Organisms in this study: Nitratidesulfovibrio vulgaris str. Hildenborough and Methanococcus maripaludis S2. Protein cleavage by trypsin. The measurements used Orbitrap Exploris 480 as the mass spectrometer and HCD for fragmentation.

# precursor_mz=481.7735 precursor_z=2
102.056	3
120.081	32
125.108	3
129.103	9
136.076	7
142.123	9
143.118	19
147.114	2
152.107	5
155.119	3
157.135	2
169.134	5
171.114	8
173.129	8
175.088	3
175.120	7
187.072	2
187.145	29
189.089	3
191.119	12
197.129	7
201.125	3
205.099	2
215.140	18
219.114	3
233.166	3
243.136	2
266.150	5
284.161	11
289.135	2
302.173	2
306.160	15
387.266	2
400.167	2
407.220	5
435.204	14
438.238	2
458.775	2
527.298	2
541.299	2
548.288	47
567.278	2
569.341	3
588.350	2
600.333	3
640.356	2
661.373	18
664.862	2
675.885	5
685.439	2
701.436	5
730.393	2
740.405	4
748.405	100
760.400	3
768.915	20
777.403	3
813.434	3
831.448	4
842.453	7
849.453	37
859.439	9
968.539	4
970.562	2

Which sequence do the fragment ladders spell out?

The precursor at m/z 481.7735, charge 2+, has a neutral mass of 961.532 Da.

y ladder from the C-terminus, baseline water + proton = 19.018:
y1 175.120: +156.102 = R
y2 306.160: +131.040 = M
y3 435.204: +129.044 = E
y4 548.288: +113.084 = L/I
y5 661.373: +113.085 = L/I
y6 748.405: +87.032 = S
y7 849.453: +101.048 = T
From the final y ion to the full peptide (MH+): 113.09 = L/I

b series read N-terminus first; origin at a proton (1.007):
b2 215.140: +214.133 = perhaps L/I + T (order unknown)
b3 302.173: +87.033 = S

Matched to LTSIIEMR, 961.527 Da calc. Caveat: nothing in these steps tells L from I.

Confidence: 99%
Fragment annotation:
175.12	y1
306.16	y2
435.20	y3
548.29	y4
661.37	y5
748.41	y6
849.45	y7
215.14	b2
302.17	b3
289.14	y2-17
730.39	y6-18
831.45	y7-18
197.13	b2-18
284.16	b3-18
187.15	a2
173.13	internal SI-28
189.09	internal TS
201.13	internal SI
243.14	internal IE
102.06	Imm-E